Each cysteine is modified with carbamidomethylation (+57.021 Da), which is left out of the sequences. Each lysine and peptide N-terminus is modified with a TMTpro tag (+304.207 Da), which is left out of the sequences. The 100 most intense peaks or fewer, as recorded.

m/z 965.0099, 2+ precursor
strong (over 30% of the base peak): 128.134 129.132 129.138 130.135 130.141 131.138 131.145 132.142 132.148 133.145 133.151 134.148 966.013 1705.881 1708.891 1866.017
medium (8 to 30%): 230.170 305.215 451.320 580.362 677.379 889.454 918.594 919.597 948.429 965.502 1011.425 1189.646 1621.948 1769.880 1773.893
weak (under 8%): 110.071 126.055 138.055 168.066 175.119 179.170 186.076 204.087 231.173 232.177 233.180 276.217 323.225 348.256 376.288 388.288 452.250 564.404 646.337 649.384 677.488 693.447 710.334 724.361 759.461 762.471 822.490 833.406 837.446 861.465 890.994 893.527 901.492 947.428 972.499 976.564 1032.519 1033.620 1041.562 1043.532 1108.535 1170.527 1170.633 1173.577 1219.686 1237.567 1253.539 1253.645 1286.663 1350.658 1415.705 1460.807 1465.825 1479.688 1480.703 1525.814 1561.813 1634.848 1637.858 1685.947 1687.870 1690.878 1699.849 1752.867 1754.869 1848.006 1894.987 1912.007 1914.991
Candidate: M(ox)EEGEDPGSLIK
Estimated confidence: fairly high, 85%
Modified residues: oxidation on M1
Formula: C70[13C]14H139N15[15N]4O29S
Calculated monoisotopic mass: 1928.0058 Da
Bonds covered: 7 of 11
Protein match: Transmembrane protein 205 (Tmem205, A6JNV8)
Residues: 1-12
Taxon: Rattus norvegicus
Observed mass: 1928.005 Da
Peak identities: {"128.134": "reporter ion", "129.132": "reporter ion", "129.138": "reporter ion", "130.135": "reporter ion", "130.141": "reporter ion", "131.138": "reporter ion", "131.145": "reporter ion", "132.142": "reporter ion", "132.148": "reporter ion", "133.145": "reporter ion", "133.151": "reporter ion", "134.148": "reporter ion", "305.215": "cleaved tag", "451.320": "y1", "452.250": "b1", "564.404": "y2", "646.337": "b3-CH4SO", "677.488": "y3", "710.334": "b3", "918.594": "y6", "947.428": "b6-CH4SO", "1011.425": "b6", "1033.620": "y7", "1219.686": "y9"}

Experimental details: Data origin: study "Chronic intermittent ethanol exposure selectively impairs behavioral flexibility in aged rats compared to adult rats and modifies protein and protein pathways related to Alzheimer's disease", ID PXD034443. Sample from Rattus norvegicus. Recorded for this sample: material: hippocampus; time: aged (70 weeks old at start); tmt mix: ethanol gavage and water gavage rats; fraction: 13. Digestion enzyme: trypsin. Which instrument? Q Exactive HF.